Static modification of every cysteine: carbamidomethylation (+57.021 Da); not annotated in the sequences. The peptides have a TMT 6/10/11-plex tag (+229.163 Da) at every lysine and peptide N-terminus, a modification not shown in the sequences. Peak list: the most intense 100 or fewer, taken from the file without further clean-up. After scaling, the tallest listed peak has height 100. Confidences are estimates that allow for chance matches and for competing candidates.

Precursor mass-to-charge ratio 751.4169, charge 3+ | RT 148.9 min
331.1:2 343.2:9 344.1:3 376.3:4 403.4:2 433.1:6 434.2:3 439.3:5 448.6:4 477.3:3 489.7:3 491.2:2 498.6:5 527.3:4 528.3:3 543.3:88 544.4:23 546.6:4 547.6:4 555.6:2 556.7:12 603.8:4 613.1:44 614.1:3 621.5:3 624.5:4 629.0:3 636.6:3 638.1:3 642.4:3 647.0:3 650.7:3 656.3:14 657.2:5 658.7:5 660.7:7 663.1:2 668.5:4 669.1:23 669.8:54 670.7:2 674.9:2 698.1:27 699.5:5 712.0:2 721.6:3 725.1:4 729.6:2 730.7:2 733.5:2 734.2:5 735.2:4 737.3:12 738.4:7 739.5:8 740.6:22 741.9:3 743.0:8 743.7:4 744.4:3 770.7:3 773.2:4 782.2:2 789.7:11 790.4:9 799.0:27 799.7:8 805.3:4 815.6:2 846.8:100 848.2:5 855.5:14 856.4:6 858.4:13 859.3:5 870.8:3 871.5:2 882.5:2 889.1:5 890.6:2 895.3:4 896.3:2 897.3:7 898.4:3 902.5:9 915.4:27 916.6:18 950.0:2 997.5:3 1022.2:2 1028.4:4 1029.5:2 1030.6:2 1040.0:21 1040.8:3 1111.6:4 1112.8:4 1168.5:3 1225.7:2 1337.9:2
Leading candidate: IPSPISATDLLGDSLPDGVR
Reliability: very strong
Mass error: +1.2 ppm
Matched intensity: 62%
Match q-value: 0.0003
Order not fixed by the main ion series: P2-S3, P4-I5, S6-D9, D13-S14, P16-D17, G18-V19
Ions assigned:
331.1 y3
343.2 b1
527.3 b3
543.3 y5
544.4 y5 iso1
613.1 b10++
656.3 y6
657.2 y6 iso1
669.8 b11++
698.1 b12++
737.3 b5
738.4 b5 iso1
790.4 b14-H2O++ or b14-NH3++
799.0 b14++
846.8 b15-H2O++
855.5 b15++
858.4 y8
859.3 y8 iso1
915.4 y9
916.6 y9 iso1
1028.4 y10
1029.5 y10 iso1
1040.0 b19++
1111.6 b9

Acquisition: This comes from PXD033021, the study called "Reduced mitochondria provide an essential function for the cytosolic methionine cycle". Origin (species): Paratrimastix pyriformis. The study maps the subcellular proteome of the free-living anaerobic flagellate Paratrimastix pyriformis, which has reduced mitochondria, using LOPIT. Differential centrifugation fractions were TMT-labelled, pooled into one multiplex and split into high-pH reversed-phase fractions, to assign proteins to organelles including those of one-carbon folate metabolism. Recorded for this sample: material: cells; tmt channels: differential centrifugation subcellular fractions (LOPIT). Enzyme used for proteolysis: trypsin. The fragmentation method was CID, and the measurements were made on Orbitrap Fusion. Low-resolution MS/MS; allow 0.5 m/z on fragment masses.